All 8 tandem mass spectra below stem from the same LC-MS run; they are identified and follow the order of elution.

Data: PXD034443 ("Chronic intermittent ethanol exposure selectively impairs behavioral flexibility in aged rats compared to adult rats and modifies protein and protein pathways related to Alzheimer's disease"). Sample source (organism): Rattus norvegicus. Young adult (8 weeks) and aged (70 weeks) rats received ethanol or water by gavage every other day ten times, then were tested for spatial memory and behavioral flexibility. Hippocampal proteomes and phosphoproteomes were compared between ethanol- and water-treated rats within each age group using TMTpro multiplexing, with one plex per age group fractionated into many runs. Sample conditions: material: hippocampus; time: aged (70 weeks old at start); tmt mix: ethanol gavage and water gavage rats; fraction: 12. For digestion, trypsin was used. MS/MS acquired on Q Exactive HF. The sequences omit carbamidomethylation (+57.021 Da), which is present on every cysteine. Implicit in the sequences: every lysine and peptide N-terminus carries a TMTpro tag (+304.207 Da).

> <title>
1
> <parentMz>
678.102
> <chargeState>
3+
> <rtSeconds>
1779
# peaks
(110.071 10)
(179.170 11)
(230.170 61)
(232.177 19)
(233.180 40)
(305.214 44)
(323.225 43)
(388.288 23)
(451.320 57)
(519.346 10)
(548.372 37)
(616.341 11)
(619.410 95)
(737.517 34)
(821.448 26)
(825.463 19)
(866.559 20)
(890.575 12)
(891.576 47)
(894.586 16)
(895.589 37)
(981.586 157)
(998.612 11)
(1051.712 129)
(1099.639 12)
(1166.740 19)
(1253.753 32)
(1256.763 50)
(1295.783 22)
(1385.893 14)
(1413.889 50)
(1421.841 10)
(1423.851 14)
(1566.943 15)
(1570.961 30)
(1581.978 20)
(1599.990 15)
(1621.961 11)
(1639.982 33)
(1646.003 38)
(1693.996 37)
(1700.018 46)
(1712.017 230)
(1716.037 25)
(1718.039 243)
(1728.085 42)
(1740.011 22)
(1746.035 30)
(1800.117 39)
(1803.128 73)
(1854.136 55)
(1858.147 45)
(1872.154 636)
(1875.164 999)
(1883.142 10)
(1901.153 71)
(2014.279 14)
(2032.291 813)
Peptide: KEDKPAK
Estimated confidence: 90%
Other candidates: n/a
Calculated monoisotopic mass: 2031.2835 Da | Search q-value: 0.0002 | Taxon: Rattus norvegicus
Matched peaks:
2032.291	precursor+
981.586	b(3)+
1051.712	y(4)+
619.410	y(3)+
451.320	y(1)+
1413.889	b(4)+
305.214	whole tag
737.517	b(1)+
1295.783	y(6)+
866.559	b(2)+
1581.978	b(6)+
1166.740	y(5)+
1385.893	a(4)+

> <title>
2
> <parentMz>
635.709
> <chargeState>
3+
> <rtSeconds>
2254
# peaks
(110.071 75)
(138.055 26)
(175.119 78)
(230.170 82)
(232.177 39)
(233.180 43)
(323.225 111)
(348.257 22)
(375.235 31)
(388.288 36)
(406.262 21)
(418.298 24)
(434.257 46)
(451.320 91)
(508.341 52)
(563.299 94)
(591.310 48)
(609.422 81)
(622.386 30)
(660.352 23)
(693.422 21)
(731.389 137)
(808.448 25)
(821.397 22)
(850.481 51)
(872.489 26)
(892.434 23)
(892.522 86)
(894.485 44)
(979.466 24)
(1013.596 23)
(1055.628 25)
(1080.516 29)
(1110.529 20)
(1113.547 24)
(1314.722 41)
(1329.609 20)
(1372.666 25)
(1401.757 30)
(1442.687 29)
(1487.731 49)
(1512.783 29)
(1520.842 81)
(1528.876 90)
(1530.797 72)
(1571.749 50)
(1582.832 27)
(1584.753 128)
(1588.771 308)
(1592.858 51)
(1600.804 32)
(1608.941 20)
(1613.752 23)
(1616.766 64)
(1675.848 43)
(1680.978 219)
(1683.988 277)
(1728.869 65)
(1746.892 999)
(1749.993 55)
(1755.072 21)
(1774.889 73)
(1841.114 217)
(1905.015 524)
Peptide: EM[+15.9949]KPACIK
Estimated confidence: 90%
Other candidates: n/a
Calculated monoisotopic mass: 1904.1045 Da | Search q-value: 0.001 | Taxon: Rattus norvegicus
Matched peaks:
451.320	y(1)+
892.522	y(5)+
434.257	b(1)+
1013.596	b(3)+
406.262	a(1)+
Looks chimeric with: EEPAMSM[+15.9949]DANGK, charge 3, m/z 635.32; its peaks: y(2)+ 508.341, b(2)+ 563.299, y(3)+ 622.386, b(3)+ 660.352, y(4)+ 693.422, b(4)+ 731.389, y(5)+ 808.448

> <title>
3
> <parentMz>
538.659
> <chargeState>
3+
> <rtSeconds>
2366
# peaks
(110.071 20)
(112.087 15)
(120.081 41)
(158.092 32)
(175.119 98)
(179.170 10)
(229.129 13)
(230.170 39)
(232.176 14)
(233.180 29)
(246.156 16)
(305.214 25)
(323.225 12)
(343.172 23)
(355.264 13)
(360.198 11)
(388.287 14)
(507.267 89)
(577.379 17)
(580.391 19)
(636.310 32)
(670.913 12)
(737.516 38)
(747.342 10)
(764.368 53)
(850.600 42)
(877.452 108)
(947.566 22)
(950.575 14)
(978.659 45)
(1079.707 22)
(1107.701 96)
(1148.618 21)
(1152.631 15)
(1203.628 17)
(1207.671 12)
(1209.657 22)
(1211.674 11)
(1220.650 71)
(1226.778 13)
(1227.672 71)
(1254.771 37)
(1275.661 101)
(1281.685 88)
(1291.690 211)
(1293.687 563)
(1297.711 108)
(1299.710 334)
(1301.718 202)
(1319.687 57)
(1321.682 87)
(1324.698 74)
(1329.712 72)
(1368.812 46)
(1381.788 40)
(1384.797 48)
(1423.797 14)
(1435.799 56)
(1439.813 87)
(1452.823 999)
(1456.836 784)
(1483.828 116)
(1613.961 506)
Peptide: KLQEFNAR
Estimated confidence: 90%
Other candidates: n/a
Calculated monoisotopic mass: 1612.9546 Da | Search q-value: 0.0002 | Taxon: Rattus norvegicus
Matched peaks:
1613.961	precursor+
877.452	y(7)+
175.119	y(1)+
1107.701	b(4)+
507.267	y(4)+
764.368	y(6)+
1368.812	b(6)+
978.659	b(3)+
850.600	b(2)+
120.081	immonium F
737.516	b(1)+
1254.771	b(5)+
158.092	y(1)-NH3+
636.310	y(5)+
305.214	whole tag
343.172	y(3)-NH3+
1079.707	a(4)+
246.156	y(2)+
112.087	immonium R-NH3
229.129	y(2)-NH3+
1226.778	a(5)+
360.198	y(3)+
747.342	y(6)-NH3+

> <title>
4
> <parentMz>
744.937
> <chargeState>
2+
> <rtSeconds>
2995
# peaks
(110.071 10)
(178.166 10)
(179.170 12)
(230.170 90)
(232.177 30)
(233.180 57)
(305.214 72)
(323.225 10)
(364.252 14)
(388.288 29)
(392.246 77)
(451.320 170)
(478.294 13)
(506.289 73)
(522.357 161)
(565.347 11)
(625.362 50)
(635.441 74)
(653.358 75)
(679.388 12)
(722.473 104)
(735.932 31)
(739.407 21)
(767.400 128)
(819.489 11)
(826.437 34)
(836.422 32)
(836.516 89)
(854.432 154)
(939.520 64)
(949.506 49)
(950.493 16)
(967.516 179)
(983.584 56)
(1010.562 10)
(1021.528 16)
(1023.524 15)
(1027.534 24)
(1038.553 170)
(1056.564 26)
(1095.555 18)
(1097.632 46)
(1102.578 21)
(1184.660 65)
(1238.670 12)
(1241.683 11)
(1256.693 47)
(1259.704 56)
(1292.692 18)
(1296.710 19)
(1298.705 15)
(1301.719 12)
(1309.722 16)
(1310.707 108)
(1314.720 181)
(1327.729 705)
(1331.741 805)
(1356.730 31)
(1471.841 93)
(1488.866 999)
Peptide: SNFNSLAK
Estimated confidence: 99%
Other candidates: n/a
Calculated monoisotopic mass: 1487.8593 Da | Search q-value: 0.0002
Matched peaks:
1488.866	precursor+
967.516	b(6)+
1038.553	b(7)+
451.320	y(1)+
522.357	y(2)+
854.432	b(5)+
767.400	b(4)+
722.473	y(4)+
836.516	y(5)+
392.246	b(1)+
653.358	b(3)+
635.441	y(3)+
506.289	b(2)+
305.214	whole tag
939.520	a(6)+
983.584	y(6)+
625.362	a(3)+
949.506	b(6)-H2O+
1097.632	y(7)+
826.437	a(5)+
836.422	b(5)-H2O+
735.932	precursor-H2O++
739.407	a(4)+
950.493	b(6)-NH3+
1021.528	b(7)-NH3+
364.252	a(1)+
478.294	a(2)+
819.489	y(5)-NH3+
1010.562	a(7)+

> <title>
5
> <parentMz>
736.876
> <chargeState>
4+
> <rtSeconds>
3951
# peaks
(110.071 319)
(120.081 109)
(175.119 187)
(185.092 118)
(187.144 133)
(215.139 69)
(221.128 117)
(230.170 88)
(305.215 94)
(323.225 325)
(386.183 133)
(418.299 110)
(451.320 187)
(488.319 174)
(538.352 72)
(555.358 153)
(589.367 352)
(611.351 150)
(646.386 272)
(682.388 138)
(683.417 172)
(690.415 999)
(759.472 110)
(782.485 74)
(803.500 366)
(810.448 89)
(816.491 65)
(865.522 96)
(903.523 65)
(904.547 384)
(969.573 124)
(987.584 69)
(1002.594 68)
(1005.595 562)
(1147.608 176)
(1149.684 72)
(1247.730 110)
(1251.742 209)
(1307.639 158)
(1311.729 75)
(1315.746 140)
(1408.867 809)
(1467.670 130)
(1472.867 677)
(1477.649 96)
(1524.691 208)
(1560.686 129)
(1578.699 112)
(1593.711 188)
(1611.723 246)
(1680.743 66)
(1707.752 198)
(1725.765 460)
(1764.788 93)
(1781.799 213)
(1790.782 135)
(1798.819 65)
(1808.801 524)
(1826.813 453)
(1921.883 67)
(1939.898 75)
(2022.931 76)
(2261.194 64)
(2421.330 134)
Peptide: TFHETLNCCGSNTLTTLTTTVLR
Estimated confidence: 99%
Other candidates: n/a
Calculated monoisotopic mass: 2943.4755 Da | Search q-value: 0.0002
Matched peaks:
690.415	y(6)+
1005.595	y(9)+
1808.801	b(13)-H2O+
1725.765	b(12)+
1826.813	b(13)+
904.547	y(8)+
803.500	y(7)+
589.367	y(5)+
110.071	immonium H
1611.723	b(11)+
1524.691	b(10)+
1707.752	b(12)-H2O+
1593.711	b(11)-H2O+
175.119	y(1)+
1147.608	b(7)+
488.319	y(4)+
1307.639	b(8)+
187.144	internal TL-CO
1467.670	b(9)+
120.081	immonium F
305.215	whole tag
2022.931	b(15)-H2O+
1939.898	b(14)+
215.139	internal TL
987.584	y(9)-H2O+
1921.883	b(14)-H2O+
1798.819	a(13)+

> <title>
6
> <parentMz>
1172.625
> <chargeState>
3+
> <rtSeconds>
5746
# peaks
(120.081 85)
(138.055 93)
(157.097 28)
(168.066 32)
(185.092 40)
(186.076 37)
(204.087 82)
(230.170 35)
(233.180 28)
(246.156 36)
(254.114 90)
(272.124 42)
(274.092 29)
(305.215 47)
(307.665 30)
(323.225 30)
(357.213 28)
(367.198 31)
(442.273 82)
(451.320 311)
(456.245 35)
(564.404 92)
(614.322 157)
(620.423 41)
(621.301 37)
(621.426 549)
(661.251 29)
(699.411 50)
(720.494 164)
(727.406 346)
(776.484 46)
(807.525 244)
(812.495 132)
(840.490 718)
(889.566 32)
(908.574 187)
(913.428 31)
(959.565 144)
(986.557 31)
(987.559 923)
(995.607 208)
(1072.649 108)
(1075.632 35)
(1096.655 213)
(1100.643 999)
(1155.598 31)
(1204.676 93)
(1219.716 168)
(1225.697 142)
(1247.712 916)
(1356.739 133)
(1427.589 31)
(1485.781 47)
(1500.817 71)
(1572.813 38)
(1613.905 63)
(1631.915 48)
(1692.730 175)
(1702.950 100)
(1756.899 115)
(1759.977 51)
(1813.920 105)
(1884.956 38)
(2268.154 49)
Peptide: HGDLLFLFPSSLAGPSSEMETSTSVGLK
Estimated confidence: 99%
Other candidates: n/a
Calculated monoisotopic mass: 3514.8515 Da | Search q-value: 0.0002 | Taxon: Rattus norvegicus
Matched peaks:
1100.643	b(7)+
987.559	b(6)+
1247.712	b(8)+
840.490	b(5)+
621.426	y(3)+
727.406	b(4)+
451.320	y(1)+
807.525	y(5)+
1096.655	y(8)+
995.607	y(7)+
908.574	y(6)+
1219.716	a(8)+
720.494	y(4)+
614.322	b(3)+
959.565	a(6)+
1225.697	y(9)+
1356.739	y(10)+
812.495	a(5)+
1756.899	y(14)+
1072.649	a(7)+
1813.920	y(15)+
1702.950	b(13)+
564.404	y(2)+
254.114	internal PSS-H2O
120.081	immonium F
442.273	b(1)+
1500.817	b(11)-H2O+
1613.905	b(12)-H2O+
1759.977	b(14)+
699.411	a(4)+
1631.915	b(12)+
1485.781	y(11)+
305.215	whole tag
272.124	internal PSS
185.092	internal PS
1572.813	y(12)+
1884.956	y(16)+
456.245	internal PSSLA
307.665	b(3)++
661.251	internal PSSEME
357.213	internal SVGL
157.097	internal VG

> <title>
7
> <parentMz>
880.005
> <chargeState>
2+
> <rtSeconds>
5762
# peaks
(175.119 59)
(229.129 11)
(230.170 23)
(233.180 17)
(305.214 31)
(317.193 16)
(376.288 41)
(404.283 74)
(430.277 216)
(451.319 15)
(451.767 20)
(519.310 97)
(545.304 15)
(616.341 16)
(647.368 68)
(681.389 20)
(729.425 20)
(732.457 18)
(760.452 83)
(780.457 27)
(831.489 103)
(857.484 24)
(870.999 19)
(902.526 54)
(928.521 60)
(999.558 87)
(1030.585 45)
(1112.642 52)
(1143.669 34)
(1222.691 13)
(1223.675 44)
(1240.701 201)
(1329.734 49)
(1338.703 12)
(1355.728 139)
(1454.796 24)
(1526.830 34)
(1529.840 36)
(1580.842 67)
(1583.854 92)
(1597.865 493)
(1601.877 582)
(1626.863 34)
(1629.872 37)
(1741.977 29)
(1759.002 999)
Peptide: VDQLAAQLADLAAR
Estimated confidence: 99%
Other candidates: n/a
Calculated monoisotopic mass: 1757.9960 Da | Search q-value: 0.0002 | Taxon: Rattus norvegicus
Matched peaks:
1759.002	precursor+
430.277	y(4)+
1240.701	y(12)+
1355.728	y(13)+
831.489	b(5)+
519.310	b(2)+
999.558	y(10)+
760.452	b(4)+
404.283	b(1)+
647.368	b(3)+
928.521	y(9)+
175.119	y(1)+
902.526	b(6)+
1112.642	y(11)+
1329.734	b(10)+
1030.585	b(7)+
1223.675	y(12)-NH3+
376.288	a(1)+
1143.669	b(8)+
305.214	whole tag
857.484	y(8)+
729.425	y(7)+
870.999	precursor-H2O++
732.457	a(4)+
317.193	y(3)+
616.341	y(6)+
545.304	y(5)+
1222.691	y(12)-H2O+
1338.703	y(13)-NH3+
229.129	y(2)-NH3+

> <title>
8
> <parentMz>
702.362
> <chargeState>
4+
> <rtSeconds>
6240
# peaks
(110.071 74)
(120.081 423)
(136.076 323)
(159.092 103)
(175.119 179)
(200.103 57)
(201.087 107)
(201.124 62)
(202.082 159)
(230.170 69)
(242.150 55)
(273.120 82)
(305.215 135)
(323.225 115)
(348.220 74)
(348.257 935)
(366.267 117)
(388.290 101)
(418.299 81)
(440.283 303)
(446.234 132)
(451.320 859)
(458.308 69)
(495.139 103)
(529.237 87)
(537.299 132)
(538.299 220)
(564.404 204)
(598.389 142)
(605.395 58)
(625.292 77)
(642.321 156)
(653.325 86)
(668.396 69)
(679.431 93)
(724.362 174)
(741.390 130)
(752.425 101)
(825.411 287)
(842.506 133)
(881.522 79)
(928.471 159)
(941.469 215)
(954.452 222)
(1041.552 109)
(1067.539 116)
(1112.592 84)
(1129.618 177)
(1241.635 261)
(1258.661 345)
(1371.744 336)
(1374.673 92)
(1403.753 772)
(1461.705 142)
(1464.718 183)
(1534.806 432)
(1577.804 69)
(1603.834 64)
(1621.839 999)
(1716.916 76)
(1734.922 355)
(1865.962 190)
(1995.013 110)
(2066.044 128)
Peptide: SNAQQIVAEMLSYLETADYSIR
Estimated confidence: 90%
Other candidates: n/a
Calculated monoisotopic mass: 2805.4180 Da | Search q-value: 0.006 | Taxon: Rattus norvegicus
Matched peaks:
136.076	immonium Y
825.411	y(7)+
954.452	y(8)+
538.299	y(4)+
175.119	y(1)+
724.362	y(6)+
305.215	whole tag
2066.044	b(16)-NH3+
1067.539	y(9)+
653.325	y(5)+